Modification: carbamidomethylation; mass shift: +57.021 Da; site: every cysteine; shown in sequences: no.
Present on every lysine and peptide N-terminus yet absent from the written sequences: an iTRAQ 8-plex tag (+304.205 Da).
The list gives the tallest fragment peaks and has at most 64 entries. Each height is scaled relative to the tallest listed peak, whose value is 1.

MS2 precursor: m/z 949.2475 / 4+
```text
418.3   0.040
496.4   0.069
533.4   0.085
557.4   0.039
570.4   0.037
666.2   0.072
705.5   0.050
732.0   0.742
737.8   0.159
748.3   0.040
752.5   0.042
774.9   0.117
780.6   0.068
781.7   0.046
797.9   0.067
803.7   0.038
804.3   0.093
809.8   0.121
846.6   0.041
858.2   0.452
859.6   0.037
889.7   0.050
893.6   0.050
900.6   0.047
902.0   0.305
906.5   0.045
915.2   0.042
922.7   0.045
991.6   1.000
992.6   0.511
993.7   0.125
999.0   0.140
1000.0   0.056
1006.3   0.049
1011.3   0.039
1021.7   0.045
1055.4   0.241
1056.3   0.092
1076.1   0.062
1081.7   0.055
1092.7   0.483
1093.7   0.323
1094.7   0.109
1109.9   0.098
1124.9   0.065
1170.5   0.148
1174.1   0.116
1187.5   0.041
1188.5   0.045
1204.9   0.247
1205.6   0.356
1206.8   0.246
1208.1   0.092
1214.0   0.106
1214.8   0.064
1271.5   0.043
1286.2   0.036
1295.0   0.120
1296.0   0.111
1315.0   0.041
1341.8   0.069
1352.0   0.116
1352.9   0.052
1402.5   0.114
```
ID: IN[+0.9840]SQRPFNAEPPPELLTESYITPNPIFFTR (75%); alternatively INSQRPFN[+0.9840]AEPPPELLTESYITPNPIFFTR (10%)
Fragment annotation, assuming the first: 418.3 [b1], 496.4 [y8 2+], 533.4 [b2], 570.4 [y4], 732.0 [b10 2+], 748.3 [b4], 991.6 [y8], 992.6 [y8 iso1], 999.0 [b15 2+], 1055.4 [b16 2+], 1092.7 [y9], 1093.7 [y9 iso1], 1170.5 [b18 2+], 1204.9 [b19-H2O 2+], 1205.6 [y10], 1206.8 [y10 iso1], 1214.0 [b19 2+], 1295.0 [b20 2+], 1352.0 [b21 2+], 1402.5 [b22 2+]

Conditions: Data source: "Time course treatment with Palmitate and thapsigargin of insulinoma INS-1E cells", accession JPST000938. The biological material was derived from Rattus rattus. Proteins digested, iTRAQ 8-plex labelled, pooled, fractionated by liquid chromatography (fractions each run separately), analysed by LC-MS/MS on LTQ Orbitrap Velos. Sample conditions: material: INS-1E insulinoma cells; strain: INS-1E. Digested with trypsin. Tandem mass spectra were obtained on LTQ Orbitrap Velos by means of CID fragmentation. MS2 resolution: low (0.5 m/z tolerance).